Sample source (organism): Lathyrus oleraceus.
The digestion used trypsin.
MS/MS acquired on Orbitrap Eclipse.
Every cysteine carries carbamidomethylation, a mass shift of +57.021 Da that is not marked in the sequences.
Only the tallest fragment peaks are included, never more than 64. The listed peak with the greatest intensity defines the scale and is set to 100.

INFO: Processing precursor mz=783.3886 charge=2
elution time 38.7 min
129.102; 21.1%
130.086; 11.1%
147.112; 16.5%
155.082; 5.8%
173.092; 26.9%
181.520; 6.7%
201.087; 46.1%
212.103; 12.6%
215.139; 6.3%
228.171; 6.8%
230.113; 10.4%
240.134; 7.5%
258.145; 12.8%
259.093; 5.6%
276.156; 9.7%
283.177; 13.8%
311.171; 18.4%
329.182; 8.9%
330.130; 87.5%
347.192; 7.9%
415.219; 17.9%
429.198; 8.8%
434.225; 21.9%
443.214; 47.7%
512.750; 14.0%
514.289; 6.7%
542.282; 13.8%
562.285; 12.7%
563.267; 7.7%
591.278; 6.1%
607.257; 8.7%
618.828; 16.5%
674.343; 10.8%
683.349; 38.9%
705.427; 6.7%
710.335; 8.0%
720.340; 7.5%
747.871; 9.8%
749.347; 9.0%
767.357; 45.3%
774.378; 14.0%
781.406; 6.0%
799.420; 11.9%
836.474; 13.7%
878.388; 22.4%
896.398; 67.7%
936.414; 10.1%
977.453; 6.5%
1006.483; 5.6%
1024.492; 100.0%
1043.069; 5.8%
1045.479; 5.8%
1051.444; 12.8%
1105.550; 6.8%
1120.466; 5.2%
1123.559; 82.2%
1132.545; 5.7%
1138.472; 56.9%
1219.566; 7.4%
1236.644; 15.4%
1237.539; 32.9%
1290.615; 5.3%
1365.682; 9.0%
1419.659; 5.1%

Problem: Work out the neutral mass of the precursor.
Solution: Taking the proton mass 1.00728 off the m/z and then multiplying by 2 gives 1564.763 Da.

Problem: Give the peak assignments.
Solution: 1024.492 = y9, 330.130 = b3, 1123.559 = y10, 896.398 = y8, 443.214 = b4, 201.087 = b2, 767.357 = y7, 683.349 = y12^2, 173.092 = a2, 878.388 = y8-H2O, 434.225 = y4, 129.102 = y1-H2O, 415.219 = a4, 147.112 = y1, 618.828 = y11^2, 1236.644 = y11, 512.750 = y9^2, 774.378 = p-H2O^2, 542.282 = b5, 258.145 = y2-H2O, 562.285 = y10^2, 799.420 = b7, 130.086 = y1-NH3, 674.343 = y12-H2O^2, 747.871 = y13^2, 276.156 = y2, 749.347 = y7-H2O, 1365.682 = y12, 329.182 = y3-H2O, 710.335 = y6, 347.192 = y3, 563.267 = y5, 1105.550 = y10-H2O, 228.171 = int(VK), 514.289 = a5, 781.406 = b7-H2O, 1132.545 = b10, 1006.483 = y9-H2O, 259.093 = int(EE), 1290.615 = b12, 1419.659 = b13

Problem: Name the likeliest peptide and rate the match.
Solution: AEEIVKEGFESAEK
Conf.: 0.99